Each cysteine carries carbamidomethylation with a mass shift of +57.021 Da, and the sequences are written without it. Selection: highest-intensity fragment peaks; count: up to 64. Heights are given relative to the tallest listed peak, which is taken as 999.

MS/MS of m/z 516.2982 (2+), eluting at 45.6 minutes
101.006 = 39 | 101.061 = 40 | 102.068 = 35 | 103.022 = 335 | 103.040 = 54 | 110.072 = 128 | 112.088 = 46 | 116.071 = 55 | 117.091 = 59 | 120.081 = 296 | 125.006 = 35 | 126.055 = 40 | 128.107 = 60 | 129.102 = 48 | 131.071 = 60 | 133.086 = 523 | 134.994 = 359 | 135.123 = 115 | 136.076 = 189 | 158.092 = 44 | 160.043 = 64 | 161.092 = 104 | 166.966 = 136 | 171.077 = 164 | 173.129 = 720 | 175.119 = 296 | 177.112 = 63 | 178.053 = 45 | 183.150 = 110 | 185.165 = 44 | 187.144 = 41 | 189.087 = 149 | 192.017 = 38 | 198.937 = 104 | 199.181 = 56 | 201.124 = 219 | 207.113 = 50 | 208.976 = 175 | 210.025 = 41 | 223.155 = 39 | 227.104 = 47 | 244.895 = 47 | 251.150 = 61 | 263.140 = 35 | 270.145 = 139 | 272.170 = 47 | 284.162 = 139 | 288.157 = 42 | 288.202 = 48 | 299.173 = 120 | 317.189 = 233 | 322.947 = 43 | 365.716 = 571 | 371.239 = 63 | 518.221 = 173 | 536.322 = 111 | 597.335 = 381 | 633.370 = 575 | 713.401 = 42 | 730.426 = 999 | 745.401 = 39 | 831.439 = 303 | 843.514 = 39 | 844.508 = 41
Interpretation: TSLPPTFIR
Certainty: 99%
Modifications: none | Chemical formula: C48H78N12O13 | Calculated mass: 1030.5811 Da | Mass error: +0.7 ppm | Intensity explained: 50% | Bond coverage: 6 of 8 | Protein: Sal-like protein 4 (Sall4, Q8BX22) | Observed mass: 1030.582 Da
Fragment assignments: 730.426 (y6), 173.129 (internal SL-CO), 633.370 (y5), 365.716 (y6++), 120.081 (Imm-F), 175.119 (y1), 317.189 (y5++), 201.124 (internal SL), 171.077 (b2-H2O), 189.087 (b2), 284.162 (b3-H2O), 536.322 (y4), 161.092 (a2), 288.202 (y2), 112.088 (Imm-R-NH3), 158.092 (y1-NH3), 713.401 (y6-NH3), 843.514 (y7)

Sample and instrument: The sample was prepared from Mus musculus. Recorded for this sample: material: embryonic stem cells; silac mix: Tet1 FLAG IP (light) vs empty vector IP (heavy). Proteolytic enzyme: trypsin. Instrument used: LTQ Orbitrap Velos. Fragmentation used: HCD.